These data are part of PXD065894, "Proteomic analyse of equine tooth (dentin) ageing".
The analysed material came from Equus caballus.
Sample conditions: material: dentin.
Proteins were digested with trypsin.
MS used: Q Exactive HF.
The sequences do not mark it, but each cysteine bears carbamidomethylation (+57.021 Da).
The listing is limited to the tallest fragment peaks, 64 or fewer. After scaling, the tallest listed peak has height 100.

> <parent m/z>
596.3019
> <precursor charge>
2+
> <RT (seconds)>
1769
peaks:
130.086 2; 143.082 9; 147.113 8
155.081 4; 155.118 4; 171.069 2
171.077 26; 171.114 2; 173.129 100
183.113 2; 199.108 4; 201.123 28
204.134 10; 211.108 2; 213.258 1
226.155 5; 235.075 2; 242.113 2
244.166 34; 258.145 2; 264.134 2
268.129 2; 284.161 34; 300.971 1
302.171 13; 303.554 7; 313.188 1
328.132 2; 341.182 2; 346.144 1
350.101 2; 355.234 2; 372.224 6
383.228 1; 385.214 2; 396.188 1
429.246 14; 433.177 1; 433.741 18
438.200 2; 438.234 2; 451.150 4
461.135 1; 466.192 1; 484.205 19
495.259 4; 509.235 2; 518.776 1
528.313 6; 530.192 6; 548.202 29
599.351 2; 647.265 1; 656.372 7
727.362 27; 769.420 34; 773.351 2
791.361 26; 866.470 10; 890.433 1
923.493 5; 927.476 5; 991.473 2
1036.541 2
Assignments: y1 +K 147.113; y2 +P 244.166; y7 791.361; y7^2 396.188; y8 +V 890.433; y9 +T 991.473; b2 +TV 201.123; b3 +T 302.171; y1-NH3 130.086; y2-H2O 226.155; y3-H2O 341.182; y7-CH4SO 727.362; y7-H2O 773.351; y9-CH4SO 927.476; b2-H2O 183.113; b3-H2O 284.161; b4-H2O 383.228; a2 173.129; int(PT-CO) 171.114; int(PT) 199.108; int(M(+15.99)S) 235.075; int(PTM(+15.99)-H2O) 328.132; int(PTM(+15.99)) 346.144; int(M(+15.99)SD) 350.101; int(PTM(+15.99)S) 433.177; int(TM(+15.99)SD) 451.150; int(PTM(+15.99)SD) 548.202
Top hit: TVTVPTM(+15.99)SDPK (99%)
Modifications: oxidation on M7
Formula: C50H86N12O19S
Theoretical neutral mass: 1190.5853 Da
Cleavages seen: 5 of 10
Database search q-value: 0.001